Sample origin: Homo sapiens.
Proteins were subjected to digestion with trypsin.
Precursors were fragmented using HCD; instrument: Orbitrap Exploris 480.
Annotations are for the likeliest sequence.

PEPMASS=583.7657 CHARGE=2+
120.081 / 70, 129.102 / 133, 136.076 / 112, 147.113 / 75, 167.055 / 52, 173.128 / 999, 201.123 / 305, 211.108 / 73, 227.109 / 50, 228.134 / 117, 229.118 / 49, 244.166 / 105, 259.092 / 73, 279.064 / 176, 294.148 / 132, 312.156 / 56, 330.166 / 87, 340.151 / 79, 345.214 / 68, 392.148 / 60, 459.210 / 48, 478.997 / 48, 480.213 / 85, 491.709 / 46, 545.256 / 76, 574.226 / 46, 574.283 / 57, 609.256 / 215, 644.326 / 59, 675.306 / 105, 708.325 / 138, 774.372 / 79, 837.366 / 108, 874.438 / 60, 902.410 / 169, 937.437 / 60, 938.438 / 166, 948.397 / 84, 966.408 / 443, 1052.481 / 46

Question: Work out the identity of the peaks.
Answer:
147.113 → y1
294.148 → y2
480.213 → y4
609.256 → y5
708.325 → y6
837.366 → y7
966.408 → y8
201.123 → b2
330.166 → b3
459.210 → b4
129.102 → y1-H2O
392.148 → y3-NH3
545.256 → y5-CH4SO
644.326 → y6-CH4SO
902.410 → y8-CH4SO
948.397 → y8-H2O
312.156 → b3-H2O
173.128 → a2
211.108 → EV-H2O internal
229.118 → EV internal
259.092 → EE internal

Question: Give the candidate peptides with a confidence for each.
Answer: SIEEVEADM(ox)K - 0.99

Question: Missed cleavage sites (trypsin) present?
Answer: The peptide contains none.

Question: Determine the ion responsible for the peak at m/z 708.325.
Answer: m/z 708.325 is labelled y6, which refers to the last 6 residues (VEADMK), charge 1+.

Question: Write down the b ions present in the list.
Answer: b2, b3 and b4.

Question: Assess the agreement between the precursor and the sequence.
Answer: We calculate m/z 583.7659, so the error is -0.4 ppm.